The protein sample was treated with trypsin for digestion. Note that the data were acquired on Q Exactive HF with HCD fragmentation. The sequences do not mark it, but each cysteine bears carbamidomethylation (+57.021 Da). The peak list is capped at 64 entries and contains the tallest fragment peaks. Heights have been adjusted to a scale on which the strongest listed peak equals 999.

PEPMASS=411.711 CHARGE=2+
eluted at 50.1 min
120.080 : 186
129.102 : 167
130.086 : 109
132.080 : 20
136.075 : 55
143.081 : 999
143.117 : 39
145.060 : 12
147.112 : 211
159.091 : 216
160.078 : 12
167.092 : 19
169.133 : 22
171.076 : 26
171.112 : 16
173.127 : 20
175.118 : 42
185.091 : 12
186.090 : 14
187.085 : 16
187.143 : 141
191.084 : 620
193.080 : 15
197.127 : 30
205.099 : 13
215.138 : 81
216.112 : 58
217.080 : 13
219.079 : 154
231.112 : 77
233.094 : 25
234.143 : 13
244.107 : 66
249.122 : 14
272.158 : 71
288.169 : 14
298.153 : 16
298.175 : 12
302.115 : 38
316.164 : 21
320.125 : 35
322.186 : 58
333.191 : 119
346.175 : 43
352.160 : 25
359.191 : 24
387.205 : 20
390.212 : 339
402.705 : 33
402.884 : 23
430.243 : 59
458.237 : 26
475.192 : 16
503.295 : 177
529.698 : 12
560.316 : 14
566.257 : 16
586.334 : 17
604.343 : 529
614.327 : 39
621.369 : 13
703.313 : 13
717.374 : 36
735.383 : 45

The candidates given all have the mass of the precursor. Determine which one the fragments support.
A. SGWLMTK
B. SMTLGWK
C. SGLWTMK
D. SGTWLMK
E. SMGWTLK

The answer is SMTLGWK, option B.

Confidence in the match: near certain, 99%
Annotated peaks: 147.112 = y(1); 333.191 = y(2); 390.212 = y(3); 503.295 = y(4); 604.343 = y(5); 735.383 = y(6); 219.079 = b(2); 320.125 = b(3); 129.102 = y(1)-H2O; 130.086 = y(1)-NH3; 316.164 = y(2)-NH3; 586.334 = y(5)-H2O; 717.374 = y(6)-H2O; 359.191 = y(6)-H2O^2; 302.115 = b(3)-H2O; 191.084 = a(2); 402.705 = precursor-H2O^2; 143.117 = int LG-CO; 171.112 = int LG; 187.143 = int TL-CO; 197.127 = int TL-H2O; 205.099 = int MT-CO; 215.138 = int TL; 216.112 = int GW-CO; 233.094 = int MT; 244.107 = int GW; 272.158 = int TLG; 346.175 = int MTL; 458.237 = int TLGW; 159.091 = imm. W